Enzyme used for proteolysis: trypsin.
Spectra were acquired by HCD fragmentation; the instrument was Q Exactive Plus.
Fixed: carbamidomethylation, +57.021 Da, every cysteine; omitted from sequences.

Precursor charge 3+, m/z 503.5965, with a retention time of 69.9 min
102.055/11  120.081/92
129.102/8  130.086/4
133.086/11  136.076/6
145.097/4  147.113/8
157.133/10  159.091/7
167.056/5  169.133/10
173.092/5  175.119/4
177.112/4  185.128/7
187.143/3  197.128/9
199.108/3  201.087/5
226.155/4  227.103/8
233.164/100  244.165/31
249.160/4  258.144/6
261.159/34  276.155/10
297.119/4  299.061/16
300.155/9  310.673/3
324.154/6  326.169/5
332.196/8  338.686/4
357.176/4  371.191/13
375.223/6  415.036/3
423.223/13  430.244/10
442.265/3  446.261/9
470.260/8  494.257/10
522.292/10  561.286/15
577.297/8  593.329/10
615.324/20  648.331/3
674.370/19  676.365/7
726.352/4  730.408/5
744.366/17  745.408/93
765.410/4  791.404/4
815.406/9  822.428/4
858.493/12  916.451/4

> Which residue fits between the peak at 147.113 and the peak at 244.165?
Measured gap 97.052 versus residue mass 97.053: a match to proline (P).

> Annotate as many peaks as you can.
imm E 102.055
y1-H2O 129.102
y1-NH3 130.086
y1 147.113
imm W 159.091
a2 169.133
b2 197.128
y2-H2O 226.155
y2 244.165
int. EVA 300.155
int. PPE 324.154
int. PEV 326.169
b4 423.223
y3 430.244
int. PPEVA 494.257
b5 522.292
b6 593.329
y5 615.324
b7-H2O 676.365
y6-H2O 726.352
y6 744.366
b8 765.410
y7 815.406
y8 916.451

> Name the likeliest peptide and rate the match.
  VPPEVATAEGQWPK	near certain, 99%
Further peaks fit a co-eluting peptide: FLAIDAVEK (2+, m/z 503.29): b2 261.159, y2 276.155, b3 332.196, y3 375.223, y4 446.261, y5 561.286, y6 674.370, b7 730.408, y7 745.408, y8 858.493